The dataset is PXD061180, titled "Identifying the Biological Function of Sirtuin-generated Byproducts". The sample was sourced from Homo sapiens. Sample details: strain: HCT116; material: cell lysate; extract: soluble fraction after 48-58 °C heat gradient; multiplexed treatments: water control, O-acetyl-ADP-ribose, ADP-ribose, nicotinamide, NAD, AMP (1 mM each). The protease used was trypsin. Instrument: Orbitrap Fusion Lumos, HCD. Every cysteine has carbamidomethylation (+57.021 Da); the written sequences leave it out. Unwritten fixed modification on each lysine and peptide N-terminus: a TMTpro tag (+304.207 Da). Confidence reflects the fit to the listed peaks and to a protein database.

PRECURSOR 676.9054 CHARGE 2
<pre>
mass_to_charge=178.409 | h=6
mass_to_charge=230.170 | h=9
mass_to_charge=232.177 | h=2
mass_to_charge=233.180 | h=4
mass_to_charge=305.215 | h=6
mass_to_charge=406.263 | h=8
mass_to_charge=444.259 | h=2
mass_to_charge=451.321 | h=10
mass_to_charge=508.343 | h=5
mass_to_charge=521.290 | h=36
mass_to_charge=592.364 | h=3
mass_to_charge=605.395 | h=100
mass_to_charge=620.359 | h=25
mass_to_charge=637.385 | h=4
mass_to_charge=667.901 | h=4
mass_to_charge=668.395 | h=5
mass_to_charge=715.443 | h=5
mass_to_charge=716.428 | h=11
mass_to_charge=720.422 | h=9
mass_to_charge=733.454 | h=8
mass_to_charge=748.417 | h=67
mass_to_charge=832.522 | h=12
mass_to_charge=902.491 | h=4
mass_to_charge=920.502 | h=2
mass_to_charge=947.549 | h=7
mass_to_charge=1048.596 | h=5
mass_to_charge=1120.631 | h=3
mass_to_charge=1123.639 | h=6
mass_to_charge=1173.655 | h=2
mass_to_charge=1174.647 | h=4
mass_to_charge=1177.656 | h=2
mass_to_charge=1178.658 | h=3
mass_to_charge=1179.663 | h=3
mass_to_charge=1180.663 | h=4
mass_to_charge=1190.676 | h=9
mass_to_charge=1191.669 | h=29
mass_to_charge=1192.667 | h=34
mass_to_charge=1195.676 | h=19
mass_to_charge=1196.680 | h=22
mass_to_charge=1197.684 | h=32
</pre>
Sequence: TDVQPGK
Conf.: firm
Modified residues: only the fixed ones | Formula: C47[13C]14H103N11[15N]4O18 | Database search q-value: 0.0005 | Protein: Transcription factor SOX-9 (SOX9, P48436) | Location: 243-249 | Taxon: Homo sapiens | Neutral mass: 1351.796 Da
Ions assigned: 605.395 (y3) | 748.417 (b4) | 521.290 (b2) | 620.359 (b3) | 832.522 (y5) | 716.428 (y4-NH3) | 451.321 (y1) | 720.422 (a4) | 406.263 (b1) | 733.454 (y4) | 947.549 (y6) | 305.215 (cleaved tag) | 715.443 (y4-H2O) | 508.343 (y2) | 668.395 (p-NH3^2) | 667.901 (p-H2O^2) | 902.491 (b6) | 592.364 (a3)